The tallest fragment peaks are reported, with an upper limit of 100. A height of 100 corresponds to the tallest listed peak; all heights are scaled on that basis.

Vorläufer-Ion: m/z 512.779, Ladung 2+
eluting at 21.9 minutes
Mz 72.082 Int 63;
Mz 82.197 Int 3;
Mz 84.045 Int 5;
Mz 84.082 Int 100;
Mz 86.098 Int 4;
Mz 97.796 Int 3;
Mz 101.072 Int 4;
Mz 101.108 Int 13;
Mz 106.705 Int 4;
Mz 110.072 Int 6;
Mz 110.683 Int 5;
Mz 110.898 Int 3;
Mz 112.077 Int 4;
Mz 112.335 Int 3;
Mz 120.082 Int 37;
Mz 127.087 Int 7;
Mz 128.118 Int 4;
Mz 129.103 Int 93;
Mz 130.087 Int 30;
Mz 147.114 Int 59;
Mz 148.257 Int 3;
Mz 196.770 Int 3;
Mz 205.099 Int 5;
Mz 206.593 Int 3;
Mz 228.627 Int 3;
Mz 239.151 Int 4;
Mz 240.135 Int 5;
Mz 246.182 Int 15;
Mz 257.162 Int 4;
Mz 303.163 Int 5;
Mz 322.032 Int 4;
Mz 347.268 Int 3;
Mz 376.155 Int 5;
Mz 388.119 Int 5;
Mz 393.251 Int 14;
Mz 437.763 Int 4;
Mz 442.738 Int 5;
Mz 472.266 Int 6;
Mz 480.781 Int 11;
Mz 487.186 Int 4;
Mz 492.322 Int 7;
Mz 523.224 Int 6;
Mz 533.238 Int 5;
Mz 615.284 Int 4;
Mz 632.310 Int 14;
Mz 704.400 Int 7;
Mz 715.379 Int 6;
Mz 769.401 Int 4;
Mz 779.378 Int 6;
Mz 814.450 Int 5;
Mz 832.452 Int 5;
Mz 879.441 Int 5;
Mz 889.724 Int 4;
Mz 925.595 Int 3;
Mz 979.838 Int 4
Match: KQM(+15.99)EVFVK (prob. 99%)
Modified residues: oxidation on M3
Chemical formula: C46H77N11O13S
Intensity explained: 81%
Bonds covered: 5 of 7
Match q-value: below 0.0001
Measured neutral mass: 1023.543 Da
Stretches of unproven order: K1-Q2, M3-E4
Labelled peaks:
- 72.082: V immonium
- 84.045: E-H2O immonium
- 84.082: K-NH3 immonium
- 101.072: Q immonium
- 101.108: a_1
- 120.082: F immonium
- 129.103: y_1-H2O
- 130.087: y_1-NH3
- 147.114: y_1
- 239.151: b_2-H2O
- 240.135: b_2-NH3
- 246.182: y_2
- 257.162: b_2
- 376.155: int(M(+15.99)EV)
- 393.251: y_3
- 480.781: precursor-CH4SO 2+
- 492.322: y_4
- 523.224: int(M(+15.99)EVF)
- 533.238: b_4
- 615.284: b_5-NH3
- 632.310: b_5
- 704.400: y_6-CH4SO
- 715.379: b_6-CH4SO
- 779.378: b_6
- 814.450: b_7-CH4SO

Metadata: Sample organism: Dicentrarchus labrax. Experimental condition: material: liver; time: 85 days of feeding. Digested with trypsin. The mass spectrometer was Q Exactive.